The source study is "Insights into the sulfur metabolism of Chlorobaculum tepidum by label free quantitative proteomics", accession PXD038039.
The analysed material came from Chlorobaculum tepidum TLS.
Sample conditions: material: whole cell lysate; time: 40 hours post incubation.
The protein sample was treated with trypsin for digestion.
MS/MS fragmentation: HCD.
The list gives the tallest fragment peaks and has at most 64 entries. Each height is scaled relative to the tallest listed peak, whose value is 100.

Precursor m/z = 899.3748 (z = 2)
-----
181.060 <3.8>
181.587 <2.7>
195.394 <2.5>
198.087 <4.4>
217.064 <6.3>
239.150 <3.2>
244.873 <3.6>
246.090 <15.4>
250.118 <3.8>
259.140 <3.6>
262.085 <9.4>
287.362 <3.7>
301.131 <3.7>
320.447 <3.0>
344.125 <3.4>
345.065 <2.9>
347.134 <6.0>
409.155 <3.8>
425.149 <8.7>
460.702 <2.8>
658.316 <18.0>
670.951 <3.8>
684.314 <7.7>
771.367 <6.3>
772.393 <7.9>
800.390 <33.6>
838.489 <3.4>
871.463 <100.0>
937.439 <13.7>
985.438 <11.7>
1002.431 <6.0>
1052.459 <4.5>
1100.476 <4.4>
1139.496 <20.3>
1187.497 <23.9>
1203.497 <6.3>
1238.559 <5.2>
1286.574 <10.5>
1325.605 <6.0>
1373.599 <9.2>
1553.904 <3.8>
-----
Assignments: 684.314 -> y(6) | 985.438 -> y(9) | 1100.476 -> y(10) | 1187.497 -> y(11) | 1286.574 -> y(12) | 1373.599 -> y(13) | 262.085 -> b(2) | 425.149 -> b(3) | 259.140 -> y(2)-NH3 | 198.087 -> b(2)-CH4SO | 246.090 -> int GGM | 409.155 -> int YGGM
Sequences that fit:
1. M[Oxidation]NYSVSDTAEYGGMTR | probable, 90%
Calculated monoisotopic mass: 1796.7346 Da
Cleavages seen: 7 of 15
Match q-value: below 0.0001
From protein: Ketol-acid reductoisomerase (NADP(+)) (ilvC, Q8KER7)
Position in protein: 246-261
Taxon: Chlorobaculum tepidum